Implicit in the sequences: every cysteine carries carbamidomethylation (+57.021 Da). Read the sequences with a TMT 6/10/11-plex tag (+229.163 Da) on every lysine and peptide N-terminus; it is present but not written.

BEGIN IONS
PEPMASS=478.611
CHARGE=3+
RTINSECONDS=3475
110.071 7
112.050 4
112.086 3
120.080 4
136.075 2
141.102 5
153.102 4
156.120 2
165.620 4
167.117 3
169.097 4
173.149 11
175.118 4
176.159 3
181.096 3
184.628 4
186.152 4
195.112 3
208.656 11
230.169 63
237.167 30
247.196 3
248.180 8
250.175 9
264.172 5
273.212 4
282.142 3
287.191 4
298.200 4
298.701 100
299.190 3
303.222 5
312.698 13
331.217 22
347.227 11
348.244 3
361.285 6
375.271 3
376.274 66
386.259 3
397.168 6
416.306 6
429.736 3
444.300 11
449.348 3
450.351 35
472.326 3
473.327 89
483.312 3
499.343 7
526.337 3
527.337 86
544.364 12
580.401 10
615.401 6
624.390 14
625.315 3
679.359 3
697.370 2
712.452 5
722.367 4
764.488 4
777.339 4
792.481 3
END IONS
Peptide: TIT[+79.9663]PPAAPK
Probability: 0.99
Chemical formula: C57[13C]8H111N12[15N]2O19P; Theoretical neutral mass: 1432.8097 Da; Matched intensity: 57%; Bond coverage: 8 of 8; Source protein: PHD finger protein 21A (PHF21A, Q96BD5); Order not shown by the fragments: none
Ion assignments: y(1) at 376.274, y(2) at 473.327, y(2)++ at 237.167, y(3) at 544.364, y(4) at 615.401, y(5) at 712.452, b(1) at 331.217, b(2) at 444.300, b(3) at 625.315, b(4) at 722.367, y(3)-NH3++ at 264.172, b(3)-H3PO4 at 527.337, b(4)-H3PO4 at 624.390, b(6)-H3PO4 at 792.481, a(1) at 303.222, a(2) at 416.306, internal PA-CO at 141.102, internal PP-CO at 167.117, internal PA at 169.097, internal PP at 195.112, whole tag at 230.169

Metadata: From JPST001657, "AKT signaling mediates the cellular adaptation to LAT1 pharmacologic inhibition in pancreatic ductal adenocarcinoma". The sample was taken from Homo sapiens. Digested with trypsin. Measurements were performed with Q Exactive as the instrument.